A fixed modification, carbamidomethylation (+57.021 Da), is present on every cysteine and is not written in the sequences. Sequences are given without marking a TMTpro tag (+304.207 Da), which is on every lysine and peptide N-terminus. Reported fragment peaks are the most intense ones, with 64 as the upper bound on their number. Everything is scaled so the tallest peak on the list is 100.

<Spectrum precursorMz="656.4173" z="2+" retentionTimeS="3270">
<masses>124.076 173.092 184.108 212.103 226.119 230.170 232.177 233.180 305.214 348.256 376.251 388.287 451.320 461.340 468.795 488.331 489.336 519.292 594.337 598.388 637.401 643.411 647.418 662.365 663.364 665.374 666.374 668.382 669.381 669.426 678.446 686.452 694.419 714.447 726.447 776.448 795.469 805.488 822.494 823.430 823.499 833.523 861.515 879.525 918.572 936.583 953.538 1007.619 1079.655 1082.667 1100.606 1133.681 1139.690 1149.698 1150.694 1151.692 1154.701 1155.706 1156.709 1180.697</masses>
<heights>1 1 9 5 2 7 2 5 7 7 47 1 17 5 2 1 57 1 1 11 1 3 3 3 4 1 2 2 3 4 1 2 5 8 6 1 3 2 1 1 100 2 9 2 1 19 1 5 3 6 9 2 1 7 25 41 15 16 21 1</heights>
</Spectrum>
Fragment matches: 226.12 is int. PGA, 305.21 is whole tag, 348.26 is a1, 376.25 is b1, 451.32 is y1, 461.34 is a2, 468.80 is y6^2, 489.34 is b2, 598.39 is y2, 643.41 is b4, 647.42 is precursor-H2O^2, 669.43 is y3, 686.45 is a5, 714.45 is b5, 726.45 is y4, 823.50 is y5, 833.52 is a6, 861.52 is b6, 936.58 is y6
Suggested sequence: ALPGAFK
Match probability: 0.99
Modifications: only the fixed ones
Elemental formula: C50[13C]14H104N10[15N]4O14
Calculated mass: 1310.8208 Da
Matched intensity: 58%
Residues whose order the peaks leave open: none

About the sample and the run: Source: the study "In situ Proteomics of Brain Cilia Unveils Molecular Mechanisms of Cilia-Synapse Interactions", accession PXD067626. The sample material stems from Mus musculus. The sample: extract: streptavidin-enriched biotinylated proteins; fraction: fraction 10. The peptides come from proteins digested with trypsin. The fragments were produced by HCD.